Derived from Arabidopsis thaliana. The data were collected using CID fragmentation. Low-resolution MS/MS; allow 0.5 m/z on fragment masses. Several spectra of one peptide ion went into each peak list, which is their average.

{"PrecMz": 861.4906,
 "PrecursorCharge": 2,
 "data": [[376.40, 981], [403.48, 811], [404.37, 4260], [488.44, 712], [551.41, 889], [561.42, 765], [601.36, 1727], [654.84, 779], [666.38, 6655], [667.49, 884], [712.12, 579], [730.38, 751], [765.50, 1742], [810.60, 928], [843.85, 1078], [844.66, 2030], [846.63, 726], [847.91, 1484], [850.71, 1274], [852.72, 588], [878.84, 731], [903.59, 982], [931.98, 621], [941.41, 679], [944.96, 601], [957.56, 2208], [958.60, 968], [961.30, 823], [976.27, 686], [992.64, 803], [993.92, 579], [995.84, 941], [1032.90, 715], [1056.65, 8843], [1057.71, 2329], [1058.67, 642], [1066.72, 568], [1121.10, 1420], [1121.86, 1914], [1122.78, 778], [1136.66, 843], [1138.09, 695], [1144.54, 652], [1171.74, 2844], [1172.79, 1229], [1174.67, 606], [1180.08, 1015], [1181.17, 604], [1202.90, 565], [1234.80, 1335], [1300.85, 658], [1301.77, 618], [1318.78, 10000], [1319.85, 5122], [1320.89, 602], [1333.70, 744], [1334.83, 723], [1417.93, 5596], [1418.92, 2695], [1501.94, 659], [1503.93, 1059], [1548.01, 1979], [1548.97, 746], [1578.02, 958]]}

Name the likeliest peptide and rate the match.
- [+304.2054]-VFDVLNEIVVDR (99%)

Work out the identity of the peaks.
488.44 = y4 | 601.36 = y5 | 730.38 = y6 | 844.66 = y7 | 957.56 = y8 | 1056.65 = y9 | 1171.74 = y10 | 1318.78 = y11 | 404.37 = b1 | 551.41 = b2 | 666.38 = b3 | 765.50 = b4 | 992.64 = b6 | 1234.80 = b8 | 1333.70 = b9 | 1548.01 = b11 | 1300.85 = y11-H2O | 376.40 = a1 | 850.71 = a5 | 852.72 = precursor-H2O++ | 667.49 = b3 isotope | 958.60 = y8 isotope | 1057.71 = y9 isotope | 1172.79 = y10 isotope | 1319.85 = y11 isotope | 1334.83 = b9 isotope | 1548.97 = b11 isotope

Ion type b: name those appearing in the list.
b1, b2, b3, b4, b6, b8, b9 and b11.